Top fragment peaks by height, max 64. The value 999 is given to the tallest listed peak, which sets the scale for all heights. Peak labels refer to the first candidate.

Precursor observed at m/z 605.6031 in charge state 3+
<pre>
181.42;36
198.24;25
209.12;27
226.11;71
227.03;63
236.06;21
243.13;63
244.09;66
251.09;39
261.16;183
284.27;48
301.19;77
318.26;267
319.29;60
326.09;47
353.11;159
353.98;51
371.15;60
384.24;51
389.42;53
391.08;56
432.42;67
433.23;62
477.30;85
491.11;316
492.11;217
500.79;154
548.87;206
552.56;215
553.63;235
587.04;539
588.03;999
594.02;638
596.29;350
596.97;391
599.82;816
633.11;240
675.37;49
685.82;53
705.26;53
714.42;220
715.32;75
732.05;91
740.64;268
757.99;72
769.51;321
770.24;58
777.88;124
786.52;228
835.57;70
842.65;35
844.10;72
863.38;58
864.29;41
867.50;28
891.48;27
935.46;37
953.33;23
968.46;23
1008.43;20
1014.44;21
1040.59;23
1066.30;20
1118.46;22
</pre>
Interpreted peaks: y2 +NK at 261.16, y5 +NKD(+57.02) at 675.37, y7 +ST at 863.38, y7^2+ at 432.42, y8^2+ +H at 500.79, y10^2+ +TY at 633.11, y11^2+ +Y at 714.42, y12^2+ +S at 757.99, y13^2+ +G at 786.52, y14^2+ +D at 844.10, b3 +QDG at 301.19, y2-H2O at 243.13, b2-H2O at 226.11, b4-NH3 at 371.15, parent-H2O^3+ at 599.82, y7 isotope at 864.29
Peptide call: QDGSYTYHSTNKD(+57.02)NK
Chance of being right: 0.65
Other possibilities: QDGSYTYHSTNK(+57.02)DNK, 0.05; anything else, 0.30
These differ only in where the modification sits.

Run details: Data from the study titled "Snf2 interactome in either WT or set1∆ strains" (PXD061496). This one is from Saccharomyces cerevisiae. Sample conditions: material: Snf2-GFP affinity purification; extract: GFP nanobody pull-down, in-gel trypsin digest. Proteolysis: trypsin. Instrument for these spectra: Orbitrap Fusion. Expect fragment mass errors of up to 0.5 m/z.